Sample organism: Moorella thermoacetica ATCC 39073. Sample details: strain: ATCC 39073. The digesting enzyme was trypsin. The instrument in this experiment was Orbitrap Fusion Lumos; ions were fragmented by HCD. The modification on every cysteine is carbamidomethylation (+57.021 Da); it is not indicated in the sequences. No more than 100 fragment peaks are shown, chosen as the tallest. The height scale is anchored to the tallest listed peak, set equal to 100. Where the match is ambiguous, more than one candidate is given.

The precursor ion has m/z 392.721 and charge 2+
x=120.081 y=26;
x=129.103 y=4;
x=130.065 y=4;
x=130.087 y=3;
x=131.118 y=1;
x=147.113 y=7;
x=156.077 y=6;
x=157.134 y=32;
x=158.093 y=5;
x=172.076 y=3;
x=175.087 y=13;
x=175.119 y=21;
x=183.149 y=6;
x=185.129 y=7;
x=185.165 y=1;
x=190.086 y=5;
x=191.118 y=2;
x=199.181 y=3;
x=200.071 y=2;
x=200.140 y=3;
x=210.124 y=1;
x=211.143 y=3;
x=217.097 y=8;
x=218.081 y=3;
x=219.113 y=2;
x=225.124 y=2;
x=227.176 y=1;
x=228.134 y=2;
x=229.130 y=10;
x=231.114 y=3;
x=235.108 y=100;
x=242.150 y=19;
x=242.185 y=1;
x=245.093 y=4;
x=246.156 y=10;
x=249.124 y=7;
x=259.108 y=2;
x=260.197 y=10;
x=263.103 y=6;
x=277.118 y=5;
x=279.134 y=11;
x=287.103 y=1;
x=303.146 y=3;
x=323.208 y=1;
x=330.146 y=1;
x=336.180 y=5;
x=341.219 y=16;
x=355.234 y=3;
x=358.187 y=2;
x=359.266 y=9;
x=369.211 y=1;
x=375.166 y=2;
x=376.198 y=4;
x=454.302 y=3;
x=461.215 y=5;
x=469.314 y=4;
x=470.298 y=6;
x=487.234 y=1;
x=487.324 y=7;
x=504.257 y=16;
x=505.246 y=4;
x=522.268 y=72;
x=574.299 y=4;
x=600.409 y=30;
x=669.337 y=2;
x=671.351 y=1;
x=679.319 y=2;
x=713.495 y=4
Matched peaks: 156.08 -> y1, 303.15 -> y2, 461.22 -> y4, 231.11 -> y4^2+, 574.30 -> y5, 671.35 -> y6, 336.18 -> y6^2+, 211.14 -> b2, 183.15 -> a2, 120.08 -> Imm-F
Potential peptides:
- LPLSAFH: 0.70
- another sequence or form: 0.30